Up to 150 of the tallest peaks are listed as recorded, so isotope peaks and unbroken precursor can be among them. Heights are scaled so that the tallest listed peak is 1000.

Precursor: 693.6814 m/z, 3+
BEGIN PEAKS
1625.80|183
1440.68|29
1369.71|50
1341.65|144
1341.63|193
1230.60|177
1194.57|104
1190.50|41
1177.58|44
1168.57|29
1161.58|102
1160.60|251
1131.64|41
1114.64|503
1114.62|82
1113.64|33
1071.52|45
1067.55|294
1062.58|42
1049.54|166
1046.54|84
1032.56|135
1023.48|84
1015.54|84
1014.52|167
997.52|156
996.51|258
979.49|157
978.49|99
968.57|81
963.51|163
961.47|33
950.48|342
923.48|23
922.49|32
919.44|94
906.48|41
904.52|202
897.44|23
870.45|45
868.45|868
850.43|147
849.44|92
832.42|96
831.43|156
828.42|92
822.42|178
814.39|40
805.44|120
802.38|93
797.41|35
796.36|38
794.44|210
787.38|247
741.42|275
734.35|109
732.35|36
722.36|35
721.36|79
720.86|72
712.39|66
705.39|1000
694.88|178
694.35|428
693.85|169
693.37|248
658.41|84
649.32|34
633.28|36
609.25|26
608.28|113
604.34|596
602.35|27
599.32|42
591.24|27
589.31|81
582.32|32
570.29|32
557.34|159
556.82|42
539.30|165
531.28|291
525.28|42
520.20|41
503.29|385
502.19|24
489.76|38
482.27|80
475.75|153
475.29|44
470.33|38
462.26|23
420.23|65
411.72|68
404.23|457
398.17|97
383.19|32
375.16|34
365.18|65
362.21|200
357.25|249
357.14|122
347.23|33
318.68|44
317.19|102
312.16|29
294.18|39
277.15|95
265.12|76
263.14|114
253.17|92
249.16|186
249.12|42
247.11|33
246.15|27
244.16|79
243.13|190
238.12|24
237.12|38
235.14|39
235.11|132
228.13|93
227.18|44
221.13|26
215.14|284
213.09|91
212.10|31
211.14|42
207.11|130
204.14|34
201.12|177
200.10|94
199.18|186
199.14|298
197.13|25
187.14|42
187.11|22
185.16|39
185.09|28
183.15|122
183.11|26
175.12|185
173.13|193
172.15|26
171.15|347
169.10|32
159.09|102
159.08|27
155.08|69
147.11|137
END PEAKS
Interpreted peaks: 175.12 [y1 +R]; 246.15 [y2 +A]; 317.19 [y3 +A]; 404.23 [y4 +S]; 503.29 [y5 +V]; 604.34 [y6 +T]; 705.39 [y7 +T]; 868.45 [y8 +Y]; 996.51 [y9 +Q]; 1067.55 [y10 +A]; 1230.60 [y11 +Y]; 199.14 [b2 +VV]; 362.21 [b3 +Y]; 475.29 [b4 +L]; 849.44 [b8]; 978.49 [y9-H2O]; 979.49 [y9-NH3]; 489.76 [y9-H2O^2]; 1049.54 [y10-H2O]; 525.28 [y10-H2O^2]; 831.43 [b8-H2O]; 1194.57 [b11-NH3]; 171.15 [a2]; 172.15 [a2+i]
Assignment: VVYLSDATYAQYTTVSAAR, 99%
Modifications: none
Formula: C93H143N23O31
Theoretical neutral mass: 2078.0320 Da
Precursor error: -4.6 ppm
Matched intensity: 33%
Backbone bonds with an ion: 14 of 18
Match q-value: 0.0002
From protein: Probable quinone oxidoreductase (SMACR_01165, A0A8S8ZBI7)
Position in protein: 93-111
Taxon: Sordaria macrospora
Stretches of unproven order: S5-T8

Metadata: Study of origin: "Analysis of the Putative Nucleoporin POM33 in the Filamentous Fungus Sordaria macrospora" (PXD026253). The biological material was derived from Sordaria macrospora. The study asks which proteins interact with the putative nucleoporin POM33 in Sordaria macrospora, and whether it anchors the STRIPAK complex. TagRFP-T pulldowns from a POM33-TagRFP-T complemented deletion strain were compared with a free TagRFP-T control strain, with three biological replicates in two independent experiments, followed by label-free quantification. The sample: material: mycelium; medium: biomalt maize medium (BMM), liquid; time: 3 days growth; extract: anti-TagRFP-T pulldown, in-gel tryptic digest. The enzyme used for digestion was trypsin. Data were collected on Q Exactive HF. Multiply charged fragments may be listed at their singly charged m/z, since the data were charge-deconvoluted.